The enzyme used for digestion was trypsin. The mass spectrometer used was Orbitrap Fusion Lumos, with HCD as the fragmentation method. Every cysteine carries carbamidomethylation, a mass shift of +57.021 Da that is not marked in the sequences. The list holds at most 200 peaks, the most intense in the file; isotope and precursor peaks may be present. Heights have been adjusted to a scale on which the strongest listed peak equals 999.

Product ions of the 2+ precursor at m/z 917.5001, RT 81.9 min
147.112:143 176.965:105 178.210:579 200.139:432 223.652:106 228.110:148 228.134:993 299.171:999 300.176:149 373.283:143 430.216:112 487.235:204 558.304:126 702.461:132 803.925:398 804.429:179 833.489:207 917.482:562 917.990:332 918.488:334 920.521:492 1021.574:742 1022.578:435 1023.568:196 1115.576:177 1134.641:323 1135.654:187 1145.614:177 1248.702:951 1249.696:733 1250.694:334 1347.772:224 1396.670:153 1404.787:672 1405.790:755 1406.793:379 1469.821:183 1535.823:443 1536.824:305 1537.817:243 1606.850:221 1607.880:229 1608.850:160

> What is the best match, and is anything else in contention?
NLAMGVNLTSMSK(gg)ILK - 0.99

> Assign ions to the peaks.
147.112: y1
200.139: a2
228.134: b2
299.171: b3
300.176: b3 M+1
373.283: y3
430.216: b4
487.235: b5
702.461: y5
803.925: y14++
804.429: y14++ M+1
833.489: y6
920.521: y7
1021.574: y8
1022.578: y8 M+1
1134.641: y9
1135.654: y9 M+1
1248.702: y10
1249.696: y10 M+1
1250.694: y10 M+2
1347.772: y11
1404.787: y12
1405.790: y12 M+1
1406.793: y12 M+2
1535.823: y13
1536.824: y13 M+1
1537.817: y13 M+2
1606.850: y14

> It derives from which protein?
Proliferating cell nuclear antigen (PCNA, P12004), residues 65 to 80.

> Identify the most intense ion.
At m/z 299.171: b3, corresponding to the first 3 residues (NLA), charge 1+.

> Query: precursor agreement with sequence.
Calc. m/z 917.4999, error +0.2 ppm.